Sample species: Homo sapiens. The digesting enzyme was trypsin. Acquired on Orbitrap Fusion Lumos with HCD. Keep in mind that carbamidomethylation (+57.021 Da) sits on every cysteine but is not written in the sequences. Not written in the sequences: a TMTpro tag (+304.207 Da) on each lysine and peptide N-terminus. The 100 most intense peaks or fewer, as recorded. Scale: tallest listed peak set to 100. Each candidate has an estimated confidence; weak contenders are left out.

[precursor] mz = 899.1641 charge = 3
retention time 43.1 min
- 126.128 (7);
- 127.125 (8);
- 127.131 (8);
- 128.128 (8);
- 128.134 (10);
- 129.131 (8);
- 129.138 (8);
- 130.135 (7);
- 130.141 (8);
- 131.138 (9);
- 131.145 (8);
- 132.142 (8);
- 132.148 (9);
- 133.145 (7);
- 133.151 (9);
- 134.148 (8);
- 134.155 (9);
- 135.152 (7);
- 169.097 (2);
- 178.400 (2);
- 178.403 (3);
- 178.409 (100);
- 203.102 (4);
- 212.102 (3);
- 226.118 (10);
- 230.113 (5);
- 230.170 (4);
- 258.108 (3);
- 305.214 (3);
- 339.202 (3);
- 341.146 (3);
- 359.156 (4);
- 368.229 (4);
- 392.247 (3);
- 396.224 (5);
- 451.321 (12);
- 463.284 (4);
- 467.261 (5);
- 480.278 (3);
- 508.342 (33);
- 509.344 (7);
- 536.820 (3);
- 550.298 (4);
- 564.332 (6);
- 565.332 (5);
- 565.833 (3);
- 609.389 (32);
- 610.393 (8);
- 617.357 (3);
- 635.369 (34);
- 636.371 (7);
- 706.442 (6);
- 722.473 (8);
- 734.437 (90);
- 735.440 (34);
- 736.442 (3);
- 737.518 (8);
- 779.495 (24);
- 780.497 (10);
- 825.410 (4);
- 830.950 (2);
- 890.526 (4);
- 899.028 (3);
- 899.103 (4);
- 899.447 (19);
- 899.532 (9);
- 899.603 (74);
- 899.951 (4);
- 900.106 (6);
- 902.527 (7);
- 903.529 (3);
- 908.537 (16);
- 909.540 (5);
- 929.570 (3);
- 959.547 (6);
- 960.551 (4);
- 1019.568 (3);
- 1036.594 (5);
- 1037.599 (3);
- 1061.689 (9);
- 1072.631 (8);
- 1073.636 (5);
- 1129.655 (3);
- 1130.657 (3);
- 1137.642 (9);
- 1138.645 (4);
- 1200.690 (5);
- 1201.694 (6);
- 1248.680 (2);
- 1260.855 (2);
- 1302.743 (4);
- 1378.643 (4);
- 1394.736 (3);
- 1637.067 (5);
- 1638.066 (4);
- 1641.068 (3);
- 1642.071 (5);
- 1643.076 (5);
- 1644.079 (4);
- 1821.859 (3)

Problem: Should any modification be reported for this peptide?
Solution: None.

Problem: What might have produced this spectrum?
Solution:
* SATAVPAGLGATEQTQEGLTGK: 0.99

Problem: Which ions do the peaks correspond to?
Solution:
mz,ion
451.321,y1
508.342,y2
609.389,y3
722.473,y4
779.495,y5
908.537,y6
1036.594,y7
1137.642,y8
1394.736,y10
392.247,b1
463.284,b2
564.332,b3
635.369,b4
734.437,b5
902.527,b7
959.547,b8
1072.631,b9
1129.655,b10
1200.690,b11
890.526,y6-H2O
1019.568,y7-NH3
1248.680,y9-NH3
617.357,b4-H2O
706.442,a5
169.097,PA internal
212.102,QT-H2O internal
226.118,PAG internal
230.113,QT internal
258.108,EQ internal
339.202,AVPA internal
341.146,TEQ-H2O internal
359.156,TEQ internal
396.224,PAGLG internal
467.261,PAGLGA internal
305.214,cleaved tag
126.128,reporter
127.125,reporter
127.131,reporter
128.128,reporter
128.134,reporter
129.131,reporter
129.138,reporter
130.135,reporter
130.141,reporter
131.138,reporter
131.145,reporter
132.142,reporter
132.148,reporter
133.145,reporter
133.151,reporter
134.148,reporter
134.155,reporter
135.152,reporter
509.344,y2 iso1
610.393,y3 iso1
636.371,b4 iso1
735.440,b5 iso1
736.442,b5 iso2
780.497,y5 iso1
903.529,b7 iso1
909.540,y6 iso1
960.551,b8 iso1
1037.599,y7 iso1
1073.636,b9 iso1
1130.657,b10 iso1
1138.645,y8 iso1
1201.694,b11 iso1

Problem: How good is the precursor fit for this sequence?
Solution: The m/z calculates to 899.1634, so the error is +0.7 ppm.

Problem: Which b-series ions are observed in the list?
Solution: b1, b2, b3, b4, b5, b7, b8, b9, b10 and b11.